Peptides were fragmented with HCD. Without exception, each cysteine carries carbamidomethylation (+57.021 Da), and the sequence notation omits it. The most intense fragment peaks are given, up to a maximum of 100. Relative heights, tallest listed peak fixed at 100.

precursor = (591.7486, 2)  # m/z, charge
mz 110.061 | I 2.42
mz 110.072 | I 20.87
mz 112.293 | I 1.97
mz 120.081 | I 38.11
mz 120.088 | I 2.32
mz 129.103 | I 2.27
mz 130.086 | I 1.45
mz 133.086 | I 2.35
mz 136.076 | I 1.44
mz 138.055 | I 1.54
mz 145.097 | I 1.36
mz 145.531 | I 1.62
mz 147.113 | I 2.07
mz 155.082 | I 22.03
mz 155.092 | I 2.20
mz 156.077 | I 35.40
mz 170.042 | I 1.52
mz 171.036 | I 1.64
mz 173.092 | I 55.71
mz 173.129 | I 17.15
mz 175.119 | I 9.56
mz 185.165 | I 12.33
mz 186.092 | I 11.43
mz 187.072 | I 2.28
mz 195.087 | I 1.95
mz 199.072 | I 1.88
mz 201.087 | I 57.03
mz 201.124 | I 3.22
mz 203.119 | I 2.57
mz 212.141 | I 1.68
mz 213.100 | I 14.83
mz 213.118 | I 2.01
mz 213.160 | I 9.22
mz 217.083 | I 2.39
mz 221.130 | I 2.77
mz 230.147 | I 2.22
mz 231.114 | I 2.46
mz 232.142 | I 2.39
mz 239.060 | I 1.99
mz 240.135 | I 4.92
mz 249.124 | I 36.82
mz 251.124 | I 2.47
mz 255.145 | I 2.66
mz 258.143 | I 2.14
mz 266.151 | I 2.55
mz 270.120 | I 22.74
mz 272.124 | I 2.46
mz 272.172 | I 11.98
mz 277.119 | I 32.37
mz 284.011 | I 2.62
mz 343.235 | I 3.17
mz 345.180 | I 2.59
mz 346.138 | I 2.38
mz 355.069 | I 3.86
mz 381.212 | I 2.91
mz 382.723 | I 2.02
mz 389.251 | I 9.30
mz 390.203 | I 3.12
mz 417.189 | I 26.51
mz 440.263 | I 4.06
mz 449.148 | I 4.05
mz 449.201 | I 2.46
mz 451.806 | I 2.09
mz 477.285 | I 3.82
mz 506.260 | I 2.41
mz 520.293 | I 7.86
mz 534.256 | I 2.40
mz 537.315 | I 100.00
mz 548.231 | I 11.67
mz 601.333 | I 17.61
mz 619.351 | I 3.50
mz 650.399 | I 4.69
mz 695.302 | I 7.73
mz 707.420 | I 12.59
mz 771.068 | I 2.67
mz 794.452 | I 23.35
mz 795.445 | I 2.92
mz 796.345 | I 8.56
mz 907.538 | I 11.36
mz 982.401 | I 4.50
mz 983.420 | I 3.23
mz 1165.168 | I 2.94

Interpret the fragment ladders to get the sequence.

Neutral mass 1181.483 Da (precursor m/z 591.7486, 2+).

Reading the y ions from the C-terminus, with water plus a proton (19.018) as the start:
y1 156.077: +137.059 = H
y2 213.100: +57.023 = G
y3 270.120: +57.020 = G
y4 417.189: +147.069 = F
y5 548.231: +131.042 = M
y6 695.302: +147.071 = F
y7 796.345: +101.043 = T
y9 982.401: +186.056 = possibly A + D, or E + G
MH+ - last y ion: 200.09 = possibly A + E

b-ion ladder, read starting at the N-terminus, from a single proton (1.007):
b2 201.087: +200.080 = possibly A + E
b3 272.124: +71.037 = A

Across the two ladders, b 272.124 to the complement of y 796.345: 115.03 = D

Together the steps give {200.080}ADTFMFGGH, with each open stretch written as its mass.

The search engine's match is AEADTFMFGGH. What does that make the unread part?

The gap of 200.080 is AE, calculated 200.080.
Its calculated mass is 1181.481 Da, and the precursor gives 1181.483.

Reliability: high
Fragment annotation: 201.087 [b2], 173.092 [a2], 120.081 [imm F], 156.077 [y1], 417.189 [y4], 270.120 [y3], 110.072 [imm H], 213.100 [y2], 548.231 [y5], 796.345 [y7], 695.302 [y6], 982.401 [y9], 272.124 [b3], 195.087 [y2-H2O]